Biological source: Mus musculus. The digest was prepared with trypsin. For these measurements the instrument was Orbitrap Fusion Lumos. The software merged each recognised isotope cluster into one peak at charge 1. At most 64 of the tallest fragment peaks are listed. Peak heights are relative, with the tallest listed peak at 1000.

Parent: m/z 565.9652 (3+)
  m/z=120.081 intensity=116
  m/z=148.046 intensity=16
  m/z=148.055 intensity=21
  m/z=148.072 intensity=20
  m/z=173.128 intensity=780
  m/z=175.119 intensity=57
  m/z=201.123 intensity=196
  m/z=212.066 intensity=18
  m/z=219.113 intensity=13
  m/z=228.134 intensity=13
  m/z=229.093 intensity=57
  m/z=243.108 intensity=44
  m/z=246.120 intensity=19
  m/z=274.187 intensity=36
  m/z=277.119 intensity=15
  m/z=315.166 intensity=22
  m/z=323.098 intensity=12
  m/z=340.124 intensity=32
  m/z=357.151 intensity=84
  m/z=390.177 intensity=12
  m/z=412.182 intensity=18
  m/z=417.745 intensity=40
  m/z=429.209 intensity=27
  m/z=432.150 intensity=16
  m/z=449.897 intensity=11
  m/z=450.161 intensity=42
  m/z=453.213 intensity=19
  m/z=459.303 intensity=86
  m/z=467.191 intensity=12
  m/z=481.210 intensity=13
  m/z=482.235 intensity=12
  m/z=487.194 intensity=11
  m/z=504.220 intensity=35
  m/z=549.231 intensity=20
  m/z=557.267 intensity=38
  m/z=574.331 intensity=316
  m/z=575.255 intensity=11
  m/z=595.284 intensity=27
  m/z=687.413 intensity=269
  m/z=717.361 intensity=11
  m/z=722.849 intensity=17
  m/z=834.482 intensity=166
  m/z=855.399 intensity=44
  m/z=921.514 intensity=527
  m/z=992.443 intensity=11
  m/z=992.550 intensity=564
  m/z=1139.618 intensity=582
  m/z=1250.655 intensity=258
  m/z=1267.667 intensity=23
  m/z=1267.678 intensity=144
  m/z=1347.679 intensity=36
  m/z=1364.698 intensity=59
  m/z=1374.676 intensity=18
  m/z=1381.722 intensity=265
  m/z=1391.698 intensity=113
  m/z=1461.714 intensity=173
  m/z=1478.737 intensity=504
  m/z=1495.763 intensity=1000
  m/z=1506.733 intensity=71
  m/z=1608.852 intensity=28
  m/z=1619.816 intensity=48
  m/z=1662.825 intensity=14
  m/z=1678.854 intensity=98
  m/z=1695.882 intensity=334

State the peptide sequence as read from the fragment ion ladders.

Precursor m/z 565.9652 at 3+ works out to 1694.874 Da neutral mass.

From a start of water plus a proton (19.018), the y ions read from the C-terminal end:
y1 175.119: +156.101 = R
y2 274.187: +99.068 = V
y3 459.303: +185.116 = K(+57.02)
y4 574.331: +115.028 = D
y5 687.413: +113.082 = L/I
y6 834.482: +147.069 = F
y7 921.514: +87.032 = S
y8 992.550: +71.036 = A
y9 1139.618: +147.068 = F
y10 1267.678: +128.060 = Q
y11 1381.722: +114.044 = N
y12 1495.763: +114.041 = N
y13 1608.852: +113.089 = L/I
From: last y ion; to: whole peptide (MH+); difference: 87.03 = S

Starting from a proton (1.007), the b series reads from the N-terminus:
b2 201.123: +200.116 = tentatively L/I + S, or T + V, order unknown
b3 315.166: +114.043 = N
b4 429.209: +114.043 = N
b5 557.267: +128.058 = Q

The matched sequence, SLNNQFASFIDK(cam)VR, has a theoretical mass of 1694.874 Da. These steps cannot tell L from I.

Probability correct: 0.90
Peak labels: 120.08 is F immonium, 173.13 is a(2)+, 175.12 is y(1)+, 201.12 is b(2)+, 219.11 is internal-FA, 228.13 is internal-LN, 229.09 is internal-NN, 243.11 is internal-NQ, 274.19 is y(2)+, 315.17 is b(3)+, 357.15 is internal-NNQ, 390.18 is internal-NQF, 412.18 is b(4)-NH3+, 417.75 is y(6)++, 429.21 is b(4)+, 453.21 is internal-FASF, 459.30 is y(3)+, 504.22 is internal-NNQF, 557.27 is b(5)+, 574.33 is y(4)+, 687.41 is y(5)+, 834.48 is y(6)+, 921.51 is y(7)+, 992.44 is b(9)-NH3+, 992.55 is y(8)+, 1139.62 is y(9)+, 1250.66 is y(10)-NH3+, 1267.68 is y(10)+, 1364.70 is y(11)-NH3+, 1381.72 is y(11)+, 1478.74 is y(12)-NH3+, 1495.76 is y(12)+, 1608.85 is y(13)+, 1695.88 is precursor+